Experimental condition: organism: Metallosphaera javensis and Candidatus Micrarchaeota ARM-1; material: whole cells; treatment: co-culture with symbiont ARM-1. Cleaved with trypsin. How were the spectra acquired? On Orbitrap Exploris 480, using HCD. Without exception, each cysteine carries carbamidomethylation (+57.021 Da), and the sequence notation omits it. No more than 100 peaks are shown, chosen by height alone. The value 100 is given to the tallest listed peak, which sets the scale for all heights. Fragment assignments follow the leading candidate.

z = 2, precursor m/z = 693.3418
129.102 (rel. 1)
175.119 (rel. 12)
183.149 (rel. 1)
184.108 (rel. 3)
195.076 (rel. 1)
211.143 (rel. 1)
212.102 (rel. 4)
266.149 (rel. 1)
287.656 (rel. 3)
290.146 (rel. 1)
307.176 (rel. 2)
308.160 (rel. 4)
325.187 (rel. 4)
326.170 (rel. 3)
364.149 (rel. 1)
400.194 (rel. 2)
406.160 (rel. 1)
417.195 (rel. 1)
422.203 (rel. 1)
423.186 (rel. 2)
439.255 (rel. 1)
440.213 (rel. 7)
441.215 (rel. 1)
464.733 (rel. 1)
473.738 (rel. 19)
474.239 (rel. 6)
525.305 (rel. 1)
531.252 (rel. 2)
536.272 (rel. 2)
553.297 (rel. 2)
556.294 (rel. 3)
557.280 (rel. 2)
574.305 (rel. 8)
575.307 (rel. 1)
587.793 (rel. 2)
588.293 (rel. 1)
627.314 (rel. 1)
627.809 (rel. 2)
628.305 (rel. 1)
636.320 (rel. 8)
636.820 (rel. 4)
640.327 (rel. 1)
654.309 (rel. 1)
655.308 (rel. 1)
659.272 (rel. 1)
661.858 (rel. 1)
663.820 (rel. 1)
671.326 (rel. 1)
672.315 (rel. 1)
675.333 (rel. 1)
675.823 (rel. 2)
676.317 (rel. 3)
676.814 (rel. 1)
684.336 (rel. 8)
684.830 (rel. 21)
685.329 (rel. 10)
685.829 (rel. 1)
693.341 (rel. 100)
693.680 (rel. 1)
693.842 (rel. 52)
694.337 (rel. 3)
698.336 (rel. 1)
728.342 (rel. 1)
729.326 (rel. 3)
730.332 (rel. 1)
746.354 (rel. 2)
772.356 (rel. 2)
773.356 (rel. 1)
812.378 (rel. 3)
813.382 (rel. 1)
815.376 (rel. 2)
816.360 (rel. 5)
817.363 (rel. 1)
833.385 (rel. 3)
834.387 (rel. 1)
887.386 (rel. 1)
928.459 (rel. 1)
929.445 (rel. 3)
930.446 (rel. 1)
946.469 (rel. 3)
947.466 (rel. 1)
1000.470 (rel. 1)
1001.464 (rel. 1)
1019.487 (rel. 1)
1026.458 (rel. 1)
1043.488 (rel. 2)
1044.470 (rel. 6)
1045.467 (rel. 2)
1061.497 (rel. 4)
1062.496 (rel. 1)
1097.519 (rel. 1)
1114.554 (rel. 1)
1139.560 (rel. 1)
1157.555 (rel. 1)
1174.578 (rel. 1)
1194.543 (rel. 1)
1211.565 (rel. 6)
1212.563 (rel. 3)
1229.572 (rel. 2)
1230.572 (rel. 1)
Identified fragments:
ion	m/z
precursor++	693.34
precursor++ 13C	693.84
precursor-NH3++	684.83
y9++	473.74
y1	175.12
precursor-NH3++ 13C	685.33
y5	574.31
y12++	636.32
precursor-H2O++	684.34
b4	440.21
b12	1211.57
y10-NH3	1044.47
y9++ 13C	474.24
y8-NH3	816.36
b3	325.19
y12++ 13C	636.82
b3-NH3	308.16
b2	212.10
y10	1061.50
PLD internal	326.17
y5-H2O	556.29
y8	833.39
b12 13C	1212.56
precursor++ 13C2	694.34
y9	946.47
y9-NH3	929.45
y7-NH3	729.33
a2	184.11
b8	812.38
y11++	587.79
b4-NH3	423.19
y5-NH3	557.28
y12-NH3++	627.81
y10++	531.25
b5	553.30
y10-H2O	1043.49
DAGR internal	400.19
b3-H2O	307.18
y10-NH3 13C	1045.47
y8-H2O	815.38
y7	746.35
b5-NH3	536.27
y11-NH3	1157.56
y9-H2O	928.46
b2-NH3	195.08
y5 13C	575.31
y10 13C	1062.50
y2	290.15
PL-CO internal	183.15
y12-H2O++	627.31
y8-NH3 13C	817.36
y11	1174.58
y11++ 13C	588.29
y12-NH3++ 13C	628.31
b4 13C	441.22
y8++	417.20
b12-NH3	1194.54
b6	640.33
y9-H2O++	464.73
y9 13C	947.47
y7-H2O	728.34
y9-NH3 13C	930.45
y8 13C	834.39
b4-H2O	422.20
b8 13C	813.38
PL internal	211.14
precursor-NH3++ 13C2	685.83
a5	525.31
PLDL internal	439.26
y7-NH3 13C	730.33
y6-H2O	671.33
Match: NPLDLSGDAGRDR (99%)
Modified residues: none | Formula: C55H92N20O22 | Calculated monoisotopic mass: 1384.6695 Da | Mass error: -0.3 ppm | Matched intensity: 91% | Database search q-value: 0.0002 | Observed mass: 1384.669 Da | Residues whose order the peaks leave open: G7-D8, A9-R11